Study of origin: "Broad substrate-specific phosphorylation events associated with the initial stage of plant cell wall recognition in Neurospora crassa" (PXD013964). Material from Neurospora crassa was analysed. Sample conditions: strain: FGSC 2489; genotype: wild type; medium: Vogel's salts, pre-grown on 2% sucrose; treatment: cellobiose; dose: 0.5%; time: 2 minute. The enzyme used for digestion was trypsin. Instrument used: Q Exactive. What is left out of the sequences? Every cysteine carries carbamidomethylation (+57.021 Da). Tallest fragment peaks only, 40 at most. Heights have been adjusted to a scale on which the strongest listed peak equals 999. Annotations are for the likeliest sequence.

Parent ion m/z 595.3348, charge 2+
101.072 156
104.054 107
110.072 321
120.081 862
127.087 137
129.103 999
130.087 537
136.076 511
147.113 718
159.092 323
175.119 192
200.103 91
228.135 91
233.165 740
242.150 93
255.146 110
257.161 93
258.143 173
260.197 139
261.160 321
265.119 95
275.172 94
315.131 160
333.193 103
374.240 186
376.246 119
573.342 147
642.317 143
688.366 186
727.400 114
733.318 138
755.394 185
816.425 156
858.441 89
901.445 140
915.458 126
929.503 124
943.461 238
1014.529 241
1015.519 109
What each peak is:
147.113	y1
275.172	y2
573.342	y5
929.503	y8
261.160	b2
374.240	b3
688.366	b6
816.425	b7
129.103	y1-H2O
130.087	y1-NH3
257.161	y2-H2O
258.143	y2-NH3
233.165	a2
200.103	int AQ
228.135	int QV
242.150	int LQ
315.131	int QDA
101.072	imm(Q)
120.081	imm(F)
Peptide matches:
- IFLQDAQVQK, probability 99%
Mods: none | Monoisotopic mass: 1188.6503 Da | Precursor mass error: +4.0 ppm | Backbone bonds with an ion: 7 of 9 | Protein's organism: Neurospora crassa | Measured neutral mass: 1188.655 Da | Residues whose order the peaks leave open: I1-F2, Q4-D5